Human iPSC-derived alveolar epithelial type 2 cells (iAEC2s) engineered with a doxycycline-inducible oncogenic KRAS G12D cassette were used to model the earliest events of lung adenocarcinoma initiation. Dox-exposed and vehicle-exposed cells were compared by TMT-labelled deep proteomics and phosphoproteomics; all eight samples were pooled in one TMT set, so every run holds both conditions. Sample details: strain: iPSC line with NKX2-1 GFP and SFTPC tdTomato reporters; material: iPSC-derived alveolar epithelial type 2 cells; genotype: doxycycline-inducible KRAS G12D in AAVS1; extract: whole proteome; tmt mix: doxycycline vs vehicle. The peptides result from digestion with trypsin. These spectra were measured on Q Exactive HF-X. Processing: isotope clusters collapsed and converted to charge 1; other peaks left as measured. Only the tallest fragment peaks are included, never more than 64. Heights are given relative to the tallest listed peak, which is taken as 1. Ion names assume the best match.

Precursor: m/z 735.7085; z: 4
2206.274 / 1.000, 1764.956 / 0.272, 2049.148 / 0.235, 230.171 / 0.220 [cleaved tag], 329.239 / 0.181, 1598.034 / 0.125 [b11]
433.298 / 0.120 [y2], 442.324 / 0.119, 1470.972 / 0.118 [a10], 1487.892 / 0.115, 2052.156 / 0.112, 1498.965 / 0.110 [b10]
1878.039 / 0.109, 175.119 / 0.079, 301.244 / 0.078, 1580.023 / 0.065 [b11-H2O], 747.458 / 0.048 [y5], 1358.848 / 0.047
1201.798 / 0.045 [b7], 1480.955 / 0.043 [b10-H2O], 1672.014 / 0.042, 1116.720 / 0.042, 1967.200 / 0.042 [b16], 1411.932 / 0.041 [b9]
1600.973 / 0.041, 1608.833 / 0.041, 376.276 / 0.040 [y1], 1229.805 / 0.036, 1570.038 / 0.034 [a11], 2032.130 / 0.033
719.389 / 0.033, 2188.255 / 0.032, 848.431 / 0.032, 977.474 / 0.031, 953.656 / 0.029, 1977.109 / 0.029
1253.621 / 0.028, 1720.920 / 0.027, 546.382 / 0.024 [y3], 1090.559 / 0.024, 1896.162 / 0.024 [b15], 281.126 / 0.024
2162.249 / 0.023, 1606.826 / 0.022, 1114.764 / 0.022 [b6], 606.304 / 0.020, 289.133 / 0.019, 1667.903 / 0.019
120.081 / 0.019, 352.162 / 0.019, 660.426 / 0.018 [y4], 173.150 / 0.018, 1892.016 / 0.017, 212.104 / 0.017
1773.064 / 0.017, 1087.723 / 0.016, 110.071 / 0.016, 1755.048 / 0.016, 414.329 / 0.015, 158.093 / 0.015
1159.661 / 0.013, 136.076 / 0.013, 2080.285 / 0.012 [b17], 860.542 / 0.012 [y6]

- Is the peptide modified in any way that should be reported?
  Yes, the peptide bears a TMT 6/10/11-plex tag on the N-terminus, a TMT 6/10/11-plex tag on K6 and a TMT 6/10/11-plex tag on K23.

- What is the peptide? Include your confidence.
  [TMT6plex]-TITLVK[TMT6plex]SPISVPGGSALISNLGK[TMT6plex], probability 99%